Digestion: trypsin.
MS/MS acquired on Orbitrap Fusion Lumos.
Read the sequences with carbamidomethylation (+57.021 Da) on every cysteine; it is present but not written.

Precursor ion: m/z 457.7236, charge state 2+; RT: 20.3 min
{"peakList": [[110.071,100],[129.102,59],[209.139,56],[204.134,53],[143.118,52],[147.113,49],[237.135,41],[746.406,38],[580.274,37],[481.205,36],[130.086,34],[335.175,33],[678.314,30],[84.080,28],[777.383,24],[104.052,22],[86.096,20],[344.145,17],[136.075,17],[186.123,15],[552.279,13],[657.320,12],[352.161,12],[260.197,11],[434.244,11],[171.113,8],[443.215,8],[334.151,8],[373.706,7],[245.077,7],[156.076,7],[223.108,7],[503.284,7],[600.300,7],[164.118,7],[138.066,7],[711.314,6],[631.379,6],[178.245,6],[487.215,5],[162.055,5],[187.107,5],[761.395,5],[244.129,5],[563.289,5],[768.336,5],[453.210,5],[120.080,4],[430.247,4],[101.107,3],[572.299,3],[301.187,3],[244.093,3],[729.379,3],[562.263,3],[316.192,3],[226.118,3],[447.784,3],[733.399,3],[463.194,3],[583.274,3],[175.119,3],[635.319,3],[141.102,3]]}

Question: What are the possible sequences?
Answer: HVDEVMGK (confidence 99%)

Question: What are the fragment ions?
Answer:
- 110.071: immonium H
- 129.102: y1-H2O
- 209.139: a2
- 204.134: y2
- 147.113: y1
- 237.135: b2
- 580.274: b5
- 481.205: b4
- 130.086: y1-NH3
- 335.175: y3
- 678.314: y6
- 84.080: immonium K-NH3
- 777.383: y7
- 104.052: immonium M
- 344.145: internal VDE
- 186.123: y2-H2O
- 552.279: a5
- 352.161: b3
- 434.244: y4
- 443.215: internal VDEV
- 334.151: b3-H2O
- 245.077: internal DE
- 711.314: b6
- 187.107: y2-NH3
- 563.289: y5
- 768.336: b7
- 453.210: a4
- 101.107: immonium K
- 562.263: b5-H2O
- 463.194: b4-H2O

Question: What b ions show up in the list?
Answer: b2, b3, b4, b5, b6 and b7.

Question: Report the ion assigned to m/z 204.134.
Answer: It is y2 at m/z 204.134: the last 2 residues (GK), charge 1+.

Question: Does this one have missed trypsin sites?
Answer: None.